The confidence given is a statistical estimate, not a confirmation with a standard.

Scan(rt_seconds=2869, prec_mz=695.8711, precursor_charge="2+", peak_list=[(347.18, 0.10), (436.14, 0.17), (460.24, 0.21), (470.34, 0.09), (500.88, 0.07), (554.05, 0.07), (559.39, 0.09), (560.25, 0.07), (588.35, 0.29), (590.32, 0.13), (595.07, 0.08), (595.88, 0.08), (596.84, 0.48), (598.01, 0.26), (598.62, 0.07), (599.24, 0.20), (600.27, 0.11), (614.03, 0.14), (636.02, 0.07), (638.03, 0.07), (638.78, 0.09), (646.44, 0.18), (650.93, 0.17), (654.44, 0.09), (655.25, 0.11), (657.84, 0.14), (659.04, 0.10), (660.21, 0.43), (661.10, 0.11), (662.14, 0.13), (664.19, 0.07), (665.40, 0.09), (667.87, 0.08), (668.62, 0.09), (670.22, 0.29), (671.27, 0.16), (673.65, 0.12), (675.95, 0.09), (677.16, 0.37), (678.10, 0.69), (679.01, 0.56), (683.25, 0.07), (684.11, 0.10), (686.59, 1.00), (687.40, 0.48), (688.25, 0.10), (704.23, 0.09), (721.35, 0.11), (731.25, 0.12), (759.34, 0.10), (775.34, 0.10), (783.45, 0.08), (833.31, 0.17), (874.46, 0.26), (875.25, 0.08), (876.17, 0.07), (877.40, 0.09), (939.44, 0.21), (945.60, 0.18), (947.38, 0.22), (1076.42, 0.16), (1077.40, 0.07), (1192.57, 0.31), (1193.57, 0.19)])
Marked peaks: {"347.18": "y3 +ATR", "460.24": "y4 +L", "559.39": "y5 +V", "660.21": "y6 +T", "759.34": "y7 +V", "874.46": "y8 +D", "945.60": "y9 +A", "1192.57": "y11 +SC[Carbamidomethyl]", "596.84": "y11 2+", "646.44": "y12 2+ +V", "731.25": "b7", "686.59": "precursor-H2O 2+", "661.10": "y6 13C", "1193.57": "y11 13C"}
Candidates:
1. VVSC[Carbamidomethyl]ADVTVLATR (99%)
Calculated monoisotopic mass: 1389.7286 Da
Precursor mass error: -0.7 ppm
Intensity explained: 33%
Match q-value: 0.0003
Neutral mass: 1389.728 Da

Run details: Digestion enzyme: trypsin. The data were collected using CID fragmentation. The fragment scans are low resolution (about ±0.5 m/z).